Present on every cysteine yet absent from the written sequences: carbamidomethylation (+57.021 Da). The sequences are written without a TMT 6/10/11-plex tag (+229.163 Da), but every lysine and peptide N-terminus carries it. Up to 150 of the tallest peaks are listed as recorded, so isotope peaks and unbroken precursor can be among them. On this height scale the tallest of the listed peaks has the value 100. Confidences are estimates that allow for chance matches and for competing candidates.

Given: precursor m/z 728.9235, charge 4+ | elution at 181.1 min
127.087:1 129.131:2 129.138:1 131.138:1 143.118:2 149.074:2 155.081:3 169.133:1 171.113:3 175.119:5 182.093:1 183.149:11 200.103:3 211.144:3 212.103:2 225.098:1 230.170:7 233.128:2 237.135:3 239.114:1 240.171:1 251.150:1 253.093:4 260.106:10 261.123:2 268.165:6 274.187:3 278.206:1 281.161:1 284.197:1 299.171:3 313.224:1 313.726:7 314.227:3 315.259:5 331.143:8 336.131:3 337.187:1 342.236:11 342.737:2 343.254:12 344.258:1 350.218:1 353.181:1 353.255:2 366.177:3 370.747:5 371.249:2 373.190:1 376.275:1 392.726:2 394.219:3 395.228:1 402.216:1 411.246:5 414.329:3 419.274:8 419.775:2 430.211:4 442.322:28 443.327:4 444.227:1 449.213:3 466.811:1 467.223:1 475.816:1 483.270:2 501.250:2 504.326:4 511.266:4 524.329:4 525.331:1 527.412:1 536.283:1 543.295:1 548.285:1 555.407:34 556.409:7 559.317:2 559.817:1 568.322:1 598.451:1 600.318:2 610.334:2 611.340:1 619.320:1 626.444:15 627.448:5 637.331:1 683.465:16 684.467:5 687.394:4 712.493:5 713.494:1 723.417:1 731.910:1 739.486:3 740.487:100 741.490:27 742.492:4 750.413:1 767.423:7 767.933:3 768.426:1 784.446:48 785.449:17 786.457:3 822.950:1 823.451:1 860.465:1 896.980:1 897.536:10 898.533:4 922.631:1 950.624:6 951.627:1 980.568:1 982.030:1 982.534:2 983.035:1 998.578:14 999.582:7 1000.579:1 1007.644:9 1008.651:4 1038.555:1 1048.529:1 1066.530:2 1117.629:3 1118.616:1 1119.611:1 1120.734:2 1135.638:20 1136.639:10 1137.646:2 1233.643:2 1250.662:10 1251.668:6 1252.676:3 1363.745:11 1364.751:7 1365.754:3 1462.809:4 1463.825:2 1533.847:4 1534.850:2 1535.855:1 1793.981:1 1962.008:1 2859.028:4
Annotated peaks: 175.119 y1 +R, 274.187 y2 +V, 411.246 y3 +H, 524.329 y4 +L, 687.394 y5 +Y, 784.446 y6 +P, 392.726 y6^2, 897.536 y7 +I, 998.578 y8 +T, 1135.638 y9 +H, 568.322 y9^2, 1250.662 y10 +D, 1363.745 y11 +L, 1462.809 y12 +V, 731.910 y12^2, 1533.847 y13 +A, 767.423 y13^2, 896.980 y15^2 +MQ, 982.030 y17^2 +GL, 343.254 b1 +L, 442.322 b2 +V, 555.407 b3 +L, 626.444 b4 +A, 683.465 b5 +G, 740.487 b6 +G, 950.624 b8 +PL, 1007.644 b9 +G, 1120.734 b10 +L, 394.219 y3-17, 980.568 y8-18, 1117.629 y9-18, 1118.616 y9-17, 559.317 y9-18^2, 1233.643 y10-17, 822.950 y14-17^2, 315.259 a1, 414.329 a2, 527.412 a3, 598.451 a4, 712.493 a6, 922.631 a8, 127.087 int(GP-28), 143.118 int(LG-28), 155.081 int(GP), 171.113 int(LG), 183.149 int(PL-28), 200.103 int(QA), 211.144 int(PL), 212.103 int(GGP), 225.098 int(DH-28), 233.128 int(PY-28), 237.135 int(HV), 239.114 int(HT), 251.150 int(LH), 253.093 int(DH), 260.106 int(MQ), 261.123 int(PY), 268.165 int(GPL), 284.197 int(VLA), 299.171 int(QAV), 331.143 int(MQA), 350.218 int(LHV), 366.177 int(LDH), 373.190 int(LMQ), 430.211 int(GLMQ), 444.227 int(LMQA), 467.223 int(LDHT), 511.266 int(PYLH), 610.334 int(PYLHV), 230.170 cleaved tag, 129.131 reporter ion, 129.138 reporter ion, 131.138 reporter ion, 344.258 b1 isotope, 443.327 b2 isotope, 525.331 y4 isotope, 556.409 b3 isotope, 559.817 y9-18^2 isotope, 611.340 int(PYLHV) isotope, 627.448 b4 isotope, 684.467 b5 isotope, 713.494 a6 isotope, 741.490 b6 isotope, 742.492 b6 2nd isotope, 785.449 y6 isotope, 786.457 y6 2nd isotope, 823.451 y14-17^2 isotope, 898.533 y7 isotope, 951.627 b8 isotope, 982.534 y17^2 isotope, 983.035 y17^2 2nd isotope, 999.582 y8 isotope, 1000.579 y8 2nd isotope, 1008.651 b9 isotope, 1119.611 y9-17 isotope, 1136.639 y9 isotope, 1137.646 y9 2nd isotope, 1251.668 y10 isotope, 1252.676 y10 2nd isotope, 1364.751 y11 isotope, 1365.754 y11 2nd isotope, 1534.850 y13 isotope, 1535.855 y13 2nd isotope
First choice: LVLAGGPLGLMQAVLDHTIPYLHVR - 99%
Mods: only the fixed ones
Formula: C132[13C]4H223N34[15N]O33S
Monoisotopic mass: 2911.6673 Da
Error: -0.8 ppm
Cleavages seen: 22 of 24
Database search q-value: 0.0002
Organism: Homo sapiens
Neutral mass: 2911.665 Da

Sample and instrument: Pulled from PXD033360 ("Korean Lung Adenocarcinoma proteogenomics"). Species: Homo sapiens. The sample: material: lung tissue; clinical group: never-smoker lung adenocarcinoma without EGFR or ALK alteration; extract: tryptic peptides, high-pH reversed-phase fraction, global proteome; fraction: 21. Digest: trypsin. The instrument in this experiment was Q Exactive; ions were fragmented by HCD.